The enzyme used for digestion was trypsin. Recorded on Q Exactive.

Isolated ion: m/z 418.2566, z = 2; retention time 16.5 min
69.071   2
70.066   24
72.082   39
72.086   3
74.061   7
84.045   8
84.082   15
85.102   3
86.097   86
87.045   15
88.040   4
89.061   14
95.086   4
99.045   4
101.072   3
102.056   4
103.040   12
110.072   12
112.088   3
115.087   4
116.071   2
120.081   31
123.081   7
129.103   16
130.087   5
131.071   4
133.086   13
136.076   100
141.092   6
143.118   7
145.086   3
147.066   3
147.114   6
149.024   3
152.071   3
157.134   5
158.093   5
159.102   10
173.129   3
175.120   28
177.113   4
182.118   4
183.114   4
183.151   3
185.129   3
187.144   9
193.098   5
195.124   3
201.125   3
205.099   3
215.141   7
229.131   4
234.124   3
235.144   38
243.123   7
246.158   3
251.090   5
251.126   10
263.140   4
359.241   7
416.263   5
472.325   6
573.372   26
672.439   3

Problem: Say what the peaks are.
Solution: y1 +R at 175.120, y2 +A at 246.158, y3 +I at 359.241, y4 +L at 472.325, y5 +T at 573.372, y6 +V at 672.439, b2 +YV at 263.140, y1-NH3 at 158.093, y2-NH3 at 229.131, a2 at 235.144, internal IA-CO at 157.134, internal VT-CO at 173.129, internal VT-H2O at 183.114, internal IA at 185.129, internal TL-CO at 187.144, internal VT at 201.125, internal TL at 215.141, imm. V at 72.082, imm. T at 74.061, imm. L/I at 86.097, imm. R-NH3 at 112.088, imm. Y at 136.076

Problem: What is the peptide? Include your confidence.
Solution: YVTLIAR
Estimated confidence: high, 99%

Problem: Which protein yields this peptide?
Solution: Putative Acyl-CoA dehydrogenase (NITMOv2_0068, A0A0K2G6F5), residues 221 to 227.

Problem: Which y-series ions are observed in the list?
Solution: y1, y2, y3, y4, y5 and y6.